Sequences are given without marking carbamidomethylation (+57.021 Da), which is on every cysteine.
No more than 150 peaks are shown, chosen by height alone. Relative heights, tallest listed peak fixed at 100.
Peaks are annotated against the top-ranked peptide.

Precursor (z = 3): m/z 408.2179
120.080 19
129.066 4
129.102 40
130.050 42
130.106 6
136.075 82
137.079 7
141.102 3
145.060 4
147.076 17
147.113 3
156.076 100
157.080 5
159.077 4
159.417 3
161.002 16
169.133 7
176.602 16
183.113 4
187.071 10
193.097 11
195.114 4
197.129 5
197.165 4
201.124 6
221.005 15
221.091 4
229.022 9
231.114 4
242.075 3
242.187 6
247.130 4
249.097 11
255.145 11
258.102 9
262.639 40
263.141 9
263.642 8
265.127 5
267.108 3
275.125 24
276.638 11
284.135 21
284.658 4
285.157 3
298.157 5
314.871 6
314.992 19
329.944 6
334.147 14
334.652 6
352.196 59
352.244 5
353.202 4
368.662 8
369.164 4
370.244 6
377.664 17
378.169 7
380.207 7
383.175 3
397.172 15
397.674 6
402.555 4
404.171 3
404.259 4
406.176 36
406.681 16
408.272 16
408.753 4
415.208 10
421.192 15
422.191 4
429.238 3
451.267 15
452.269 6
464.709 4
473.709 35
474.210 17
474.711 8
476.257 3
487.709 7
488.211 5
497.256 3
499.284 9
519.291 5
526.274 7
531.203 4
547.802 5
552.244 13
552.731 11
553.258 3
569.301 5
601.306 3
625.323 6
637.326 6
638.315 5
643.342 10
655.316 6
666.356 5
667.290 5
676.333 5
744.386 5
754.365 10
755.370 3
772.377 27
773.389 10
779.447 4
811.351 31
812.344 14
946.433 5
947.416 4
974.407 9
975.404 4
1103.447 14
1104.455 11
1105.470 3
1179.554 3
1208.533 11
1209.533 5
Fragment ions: 156.076 y1, 255.145 y2, 352.196 y3, 176.602 y3^2, 451.267 y4, 637.326 y6, 242.187 b2, 370.244 b3, 499.284 b4, 643.342 b6, 772.377 b7, 569.301 b5-NH3, 284.658 b5-H2O^2, 625.323 b6-H2O, 754.365 b7-H2O, 744.386 a7, 157.080 y1 iso1, 285.157 b5-H2O^2 iso1, 353.202 y3 iso1, 452.269 y4 iso1, 755.370 b7-H2O iso1
Best match: KLQESGEVPVH (very high)
Modified residues: none
Calculated mass: 1221.6354 Da
Precursor error: -2.8 ppm
Share of listed intensity explained: 24%
Cleavages seen: 9 of 10
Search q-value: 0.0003
Species: Homo sapiens
Measured neutral mass: 1221.632 Da
Stretches of unproven order: K1-L2

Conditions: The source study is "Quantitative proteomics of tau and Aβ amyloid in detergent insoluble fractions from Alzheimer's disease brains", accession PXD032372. Source organism: Homo sapiens. Conditions of this sample: material: frontal cortex; clinical group: Alzheimer's disease. The proteins were cleaved with Lys-N. Peptides were fragmented with HCD and the spectra were recorded on Orbitrap Eclipse.